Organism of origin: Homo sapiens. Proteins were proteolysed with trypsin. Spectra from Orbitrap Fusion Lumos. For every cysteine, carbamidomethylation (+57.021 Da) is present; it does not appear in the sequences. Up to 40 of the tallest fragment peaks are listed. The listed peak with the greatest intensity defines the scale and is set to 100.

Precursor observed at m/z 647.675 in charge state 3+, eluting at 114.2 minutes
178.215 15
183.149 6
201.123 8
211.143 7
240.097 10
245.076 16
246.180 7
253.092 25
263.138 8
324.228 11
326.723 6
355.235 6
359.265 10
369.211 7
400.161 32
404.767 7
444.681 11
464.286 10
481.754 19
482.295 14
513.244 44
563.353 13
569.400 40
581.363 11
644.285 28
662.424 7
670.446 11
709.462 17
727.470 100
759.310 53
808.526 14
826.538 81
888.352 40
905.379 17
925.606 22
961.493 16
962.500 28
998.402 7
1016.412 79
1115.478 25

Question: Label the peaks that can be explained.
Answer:
246.180 → y2 +VK
359.265 → y3 +L
569.400 → y5 +PL
670.446 → y6 +T
727.470 → y7 +G
826.538 → y8 +V
925.606 → y9 +V
253.092 → b2 +DH
400.161 → b3 +F
513.244 → b4 +L
644.285 → b5 +M
759.310 → b6 +D
888.352 → b7 +E
444.681 → b7++
1016.412 → b8 +Q
1115.478 → b9 +V
326.723 → y6-H2O++
709.462 → y7-H2O
355.235 → y7-H2O++
808.526 → y8-H2O
404.767 → y8-H2O++
998.402 → b8-H2O
183.149 → internal-PL-CO
211.143 → internal-PL
245.076 → internal-DE
324.228 → internal-PLL
369.211 → internal-GTPL

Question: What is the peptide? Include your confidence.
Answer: DHFLMDEQVVGTPLLVK (0.99)

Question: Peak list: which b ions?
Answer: b2, b3, b4, b5, b6, b7, b8 and b9.